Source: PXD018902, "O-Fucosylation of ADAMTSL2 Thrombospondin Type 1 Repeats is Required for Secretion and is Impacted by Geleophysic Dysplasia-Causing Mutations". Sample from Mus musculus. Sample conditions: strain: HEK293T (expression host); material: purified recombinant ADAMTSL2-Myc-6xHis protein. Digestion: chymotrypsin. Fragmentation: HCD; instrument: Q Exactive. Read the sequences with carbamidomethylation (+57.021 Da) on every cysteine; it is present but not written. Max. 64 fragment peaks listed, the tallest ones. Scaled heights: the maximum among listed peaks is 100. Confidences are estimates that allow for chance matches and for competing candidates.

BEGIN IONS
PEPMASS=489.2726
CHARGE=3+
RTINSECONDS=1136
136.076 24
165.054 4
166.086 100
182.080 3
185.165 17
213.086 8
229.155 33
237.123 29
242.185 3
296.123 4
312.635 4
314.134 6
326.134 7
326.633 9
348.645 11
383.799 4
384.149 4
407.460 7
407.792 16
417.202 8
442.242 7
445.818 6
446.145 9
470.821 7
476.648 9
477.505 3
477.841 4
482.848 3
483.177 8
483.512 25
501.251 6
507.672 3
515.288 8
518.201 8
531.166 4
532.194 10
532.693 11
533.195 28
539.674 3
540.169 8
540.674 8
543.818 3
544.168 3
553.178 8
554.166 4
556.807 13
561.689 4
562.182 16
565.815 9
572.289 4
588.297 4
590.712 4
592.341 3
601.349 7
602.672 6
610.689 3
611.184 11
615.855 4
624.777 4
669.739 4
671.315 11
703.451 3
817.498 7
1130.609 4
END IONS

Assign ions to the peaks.
* 136.076 = immonium Y
* 166.086 = y1
* 237.123 = y2
* 242.185 = b2
* 296.123 = internal PDT-H2O
* 314.134 = internal PDT
* 515.288 = b9^2+
* 556.807 = b10-H2O^2+
* 565.815 = b10^2+
* 703.451 = b6
* 817.498 = b7
* 1130.609 = b10

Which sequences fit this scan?
  IKKIGYNPDTVAF, probability 0.99

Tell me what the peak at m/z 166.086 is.
The ion at m/z 166.086 is y1, corresponding to the last residue (F), charge 1+.

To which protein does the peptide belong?
Elongation factor 1-alpha 1 (Eef1a1, P10126), residues 178 to 190.

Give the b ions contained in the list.
b2, b6, b7, b9 and b10.

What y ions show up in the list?
y1 and y2.